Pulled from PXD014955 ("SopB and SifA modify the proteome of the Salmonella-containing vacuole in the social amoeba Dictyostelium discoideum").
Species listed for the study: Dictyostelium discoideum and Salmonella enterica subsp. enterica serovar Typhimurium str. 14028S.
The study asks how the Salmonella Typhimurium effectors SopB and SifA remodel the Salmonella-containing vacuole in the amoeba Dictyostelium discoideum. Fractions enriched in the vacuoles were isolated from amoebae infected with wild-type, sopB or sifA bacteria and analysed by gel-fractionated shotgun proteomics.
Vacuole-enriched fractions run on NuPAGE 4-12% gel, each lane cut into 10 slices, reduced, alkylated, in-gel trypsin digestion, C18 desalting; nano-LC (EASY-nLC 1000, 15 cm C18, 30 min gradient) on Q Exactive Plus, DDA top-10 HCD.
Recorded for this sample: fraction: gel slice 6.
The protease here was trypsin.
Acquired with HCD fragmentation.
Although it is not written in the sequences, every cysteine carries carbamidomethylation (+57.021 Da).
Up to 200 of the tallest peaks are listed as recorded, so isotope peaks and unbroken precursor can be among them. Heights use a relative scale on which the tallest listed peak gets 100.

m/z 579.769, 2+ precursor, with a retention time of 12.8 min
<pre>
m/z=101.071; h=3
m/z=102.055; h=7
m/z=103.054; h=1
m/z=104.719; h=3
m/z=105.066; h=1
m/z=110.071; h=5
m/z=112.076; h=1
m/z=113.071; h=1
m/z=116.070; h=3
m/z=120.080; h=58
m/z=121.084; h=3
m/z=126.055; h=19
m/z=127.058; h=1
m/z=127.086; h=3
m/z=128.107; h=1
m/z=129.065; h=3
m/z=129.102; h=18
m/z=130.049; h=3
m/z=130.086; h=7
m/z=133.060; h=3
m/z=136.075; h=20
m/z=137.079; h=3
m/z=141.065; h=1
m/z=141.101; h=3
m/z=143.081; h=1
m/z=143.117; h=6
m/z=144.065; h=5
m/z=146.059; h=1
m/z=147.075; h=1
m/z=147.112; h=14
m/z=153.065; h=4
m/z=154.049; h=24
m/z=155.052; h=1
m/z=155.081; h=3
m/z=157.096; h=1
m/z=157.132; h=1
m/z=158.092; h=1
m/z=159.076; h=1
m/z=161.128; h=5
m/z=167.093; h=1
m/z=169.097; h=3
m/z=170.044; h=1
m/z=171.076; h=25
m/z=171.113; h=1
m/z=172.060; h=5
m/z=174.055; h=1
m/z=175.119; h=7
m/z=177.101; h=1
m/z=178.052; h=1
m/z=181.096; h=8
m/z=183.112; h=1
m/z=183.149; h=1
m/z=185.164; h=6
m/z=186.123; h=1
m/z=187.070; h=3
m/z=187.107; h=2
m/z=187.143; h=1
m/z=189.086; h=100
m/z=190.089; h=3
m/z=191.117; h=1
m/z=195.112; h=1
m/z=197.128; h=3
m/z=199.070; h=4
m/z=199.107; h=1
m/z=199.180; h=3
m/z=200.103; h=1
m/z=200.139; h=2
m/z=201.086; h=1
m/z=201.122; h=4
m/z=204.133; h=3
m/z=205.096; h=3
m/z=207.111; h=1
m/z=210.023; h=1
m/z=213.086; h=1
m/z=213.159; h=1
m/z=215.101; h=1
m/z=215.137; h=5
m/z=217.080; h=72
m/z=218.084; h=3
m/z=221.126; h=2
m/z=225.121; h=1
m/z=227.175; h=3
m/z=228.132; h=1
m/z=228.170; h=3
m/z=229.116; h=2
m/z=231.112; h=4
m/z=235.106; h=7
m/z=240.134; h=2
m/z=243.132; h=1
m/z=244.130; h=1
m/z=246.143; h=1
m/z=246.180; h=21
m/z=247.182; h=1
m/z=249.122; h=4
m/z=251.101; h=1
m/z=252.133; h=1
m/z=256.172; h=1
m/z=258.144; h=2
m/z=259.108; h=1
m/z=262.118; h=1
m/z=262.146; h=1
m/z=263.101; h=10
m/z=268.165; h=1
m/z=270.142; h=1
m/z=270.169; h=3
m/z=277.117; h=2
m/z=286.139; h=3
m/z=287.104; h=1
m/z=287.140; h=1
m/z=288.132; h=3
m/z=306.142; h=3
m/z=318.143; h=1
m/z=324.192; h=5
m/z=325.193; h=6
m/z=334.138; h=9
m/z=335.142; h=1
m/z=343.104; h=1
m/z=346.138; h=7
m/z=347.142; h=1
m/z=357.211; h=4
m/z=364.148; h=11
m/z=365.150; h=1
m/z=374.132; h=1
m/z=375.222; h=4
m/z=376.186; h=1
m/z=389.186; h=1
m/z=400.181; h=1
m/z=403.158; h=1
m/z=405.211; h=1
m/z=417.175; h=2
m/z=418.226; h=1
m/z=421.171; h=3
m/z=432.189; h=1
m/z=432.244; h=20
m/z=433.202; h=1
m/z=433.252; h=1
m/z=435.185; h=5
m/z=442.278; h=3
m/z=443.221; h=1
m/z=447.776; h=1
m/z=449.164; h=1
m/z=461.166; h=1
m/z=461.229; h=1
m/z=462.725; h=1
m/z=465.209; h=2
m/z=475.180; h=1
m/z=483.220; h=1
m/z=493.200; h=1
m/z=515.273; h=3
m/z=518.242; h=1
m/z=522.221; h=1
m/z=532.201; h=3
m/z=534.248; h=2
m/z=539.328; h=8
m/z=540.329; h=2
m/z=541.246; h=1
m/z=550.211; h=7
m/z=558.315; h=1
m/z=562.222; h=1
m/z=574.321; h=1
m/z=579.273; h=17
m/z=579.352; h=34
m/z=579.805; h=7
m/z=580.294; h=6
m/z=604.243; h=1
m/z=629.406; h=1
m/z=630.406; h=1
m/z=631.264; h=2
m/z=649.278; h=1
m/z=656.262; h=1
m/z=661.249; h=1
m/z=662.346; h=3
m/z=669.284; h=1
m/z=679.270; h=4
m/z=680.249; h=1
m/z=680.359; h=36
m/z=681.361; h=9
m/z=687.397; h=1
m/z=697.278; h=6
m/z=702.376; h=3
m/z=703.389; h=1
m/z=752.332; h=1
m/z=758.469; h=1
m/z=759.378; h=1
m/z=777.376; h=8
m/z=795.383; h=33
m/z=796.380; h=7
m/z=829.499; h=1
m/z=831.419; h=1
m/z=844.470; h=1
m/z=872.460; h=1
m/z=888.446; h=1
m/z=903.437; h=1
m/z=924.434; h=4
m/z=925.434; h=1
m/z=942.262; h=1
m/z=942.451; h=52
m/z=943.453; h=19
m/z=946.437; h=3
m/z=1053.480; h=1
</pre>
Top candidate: SEFDTFGEVK
P(correct): 0.99
PTMs: none; Chemical formula: C52H75N11O19; Backbone bonds with an ion: 7 of 9; Protein: Fumarate hydratase, mitochondrial (fumH, Q54VA2); Protein positions: 25-34; Protein's organism: Dictyostelium discoideum; Observed mass: 1157.523 Da; Stretches of unproven order: S1-E2, T5-F6
Peak annotations:
m/z 102.06: immonium E
m/z 120.08: immonium F
m/z 121.08: immonium F isotope
m/z 129.10: y1-H2O
m/z 130.09: y1-NH3
m/z 147.11: y1
m/z 159.08: internal-GE-CO
m/z 177.10: internal-FG-CO
m/z 187.07: internal-GE
m/z 189.09: a2
m/z 190.09: a2 isotope
m/z 199.07: b2-H2O
m/z 201.12: internal-EV-CO
m/z 205.10: internal-FG
m/z 217.08: b2
m/z 218.08: b2 isotope
m/z 221.13: internal-TF-CO
m/z 228.17: y2-H2O
m/z 229.12: internal-EV
m/z 231.11: internal-TF-H2O
m/z 235.11: internal-FD-CO
m/z 246.18: y2
m/z 247.18: y2 isotope
m/z 249.12: internal-TF
m/z 259.11: internal-EF-H2O
m/z 263.10: internal-FD
m/z 277.12: internal-EF
m/z 286.14: internal-GEV
m/z 287.14: internal-GEV isotope
m/z 288.13: internal-TFG-H2O
m/z 306.14: internal-TFG
m/z 334.14: internal-FGE
m/z 335.14: internal-FGE isotope
m/z 346.14: b3-H2O
m/z 347.14: b3-H2O isotope
m/z 357.21: y3-H2O
m/z 364.15: b3
m/z 365.15: b3 isotope
m/z 375.22: y3
m/z 389.19: y7-H2O 2+
m/z 421.17: internal-DTFG
m/z 432.24: y4
m/z 435.19: internal-TFGE
m/z 461.17: b4-H2O
m/z 462.73: y8-H2O 2+
m/z 662.35: y6-H2O
m/z 680.36: y6
m/z 681.36: y6 isotope
m/z 777.38: y7-H2O
m/z 795.38: y7
m/z 796.38: y7 isotope
m/z 924.43: y8-H2O
m/z 925.43: y8-H2O isotope
m/z 942.45: y8
m/z 943.45: y8 isotope
m/z 1053.48: y9-H2O